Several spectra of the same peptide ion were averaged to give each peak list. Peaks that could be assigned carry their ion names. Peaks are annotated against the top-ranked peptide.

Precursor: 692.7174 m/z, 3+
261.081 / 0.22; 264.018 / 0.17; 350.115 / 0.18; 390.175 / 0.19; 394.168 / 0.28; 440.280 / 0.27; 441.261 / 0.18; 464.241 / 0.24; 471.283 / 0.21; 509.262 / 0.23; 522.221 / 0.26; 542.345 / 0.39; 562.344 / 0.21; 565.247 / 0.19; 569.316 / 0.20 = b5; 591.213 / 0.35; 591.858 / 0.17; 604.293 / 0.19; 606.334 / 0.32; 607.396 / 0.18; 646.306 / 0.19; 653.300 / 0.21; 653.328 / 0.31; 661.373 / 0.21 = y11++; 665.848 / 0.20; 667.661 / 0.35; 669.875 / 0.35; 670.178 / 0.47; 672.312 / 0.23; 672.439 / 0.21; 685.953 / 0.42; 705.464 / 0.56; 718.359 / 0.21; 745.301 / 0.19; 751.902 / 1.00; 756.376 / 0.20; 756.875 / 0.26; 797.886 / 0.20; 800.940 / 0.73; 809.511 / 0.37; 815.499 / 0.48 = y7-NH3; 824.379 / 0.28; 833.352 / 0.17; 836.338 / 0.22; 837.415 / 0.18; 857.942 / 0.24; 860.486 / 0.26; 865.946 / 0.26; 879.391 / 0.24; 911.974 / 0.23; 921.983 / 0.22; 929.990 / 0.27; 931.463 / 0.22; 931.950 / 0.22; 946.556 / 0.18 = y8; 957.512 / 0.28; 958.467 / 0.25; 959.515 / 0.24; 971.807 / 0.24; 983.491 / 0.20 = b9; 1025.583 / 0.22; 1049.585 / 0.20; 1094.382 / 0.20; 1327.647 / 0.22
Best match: LNDLLDALDFNQVVIFVK (0.60)

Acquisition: Species of origin: Zea mays. Tandem mass spectra were obtained by CID.